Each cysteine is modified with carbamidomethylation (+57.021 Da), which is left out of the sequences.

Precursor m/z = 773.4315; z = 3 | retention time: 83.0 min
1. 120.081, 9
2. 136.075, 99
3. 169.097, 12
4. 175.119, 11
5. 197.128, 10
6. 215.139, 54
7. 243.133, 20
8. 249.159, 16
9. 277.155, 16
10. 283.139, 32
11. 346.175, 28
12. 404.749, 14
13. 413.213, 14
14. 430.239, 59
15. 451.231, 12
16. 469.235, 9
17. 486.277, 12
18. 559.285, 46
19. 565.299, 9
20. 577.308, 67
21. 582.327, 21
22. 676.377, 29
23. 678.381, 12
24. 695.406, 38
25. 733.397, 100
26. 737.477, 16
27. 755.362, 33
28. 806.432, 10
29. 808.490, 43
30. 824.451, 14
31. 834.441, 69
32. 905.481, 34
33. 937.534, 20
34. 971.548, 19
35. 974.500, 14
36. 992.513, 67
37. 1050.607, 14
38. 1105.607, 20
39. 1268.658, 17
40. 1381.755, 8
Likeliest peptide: ELPANSVLLIYLSATGVFPTGR
Confidence: almost certain, 99%
Competing matches: none close
Mods: none | Intensity explained: 77% | Residues whose order the peaks leave open: E1-L2, P3-L8, P19-G21
Ions assigned: 733.40 = y7 | 136.08 = imm. Y | 834.44 = y8 | 992.51 = y10 | 577.31 = y5 | 430.24 = y4 | 215.14 = a2 | 905.48 = y9 | 283.14 = int PAN | 676.38 = y6 | 346.18 = int FPT | 582.33 = int PANSVL | 1105.61 = y11 | 937.53 = b9 | 243.13 = b2 | 1268.66 = y12 | 249.16 = int IY-CO | 277.16 = int IY | 824.45 = b8 | 974.50 = y10-H2O | 413.21 = y4-NH3 | 1050.61 = b10 | 169.10 = int PA | 175.12 = y1 | 806.43 = b8-H2O | 120.08 = imm. F | 469.24 = int PANSV | 1381.76 = y13

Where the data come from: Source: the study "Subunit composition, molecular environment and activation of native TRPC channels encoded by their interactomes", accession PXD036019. The study's record names Mus musculus and Rattus norvegicus. Sample conditions: material: brain plasma membrane-enriched fraction; genotype: TRPC1 knockout; treatment: affinity purification with anti-TRPC1 antibodies (1A+1B); extract: solubilised in ComplexioLyte CL-91. The proteins were cleaved with trypsin.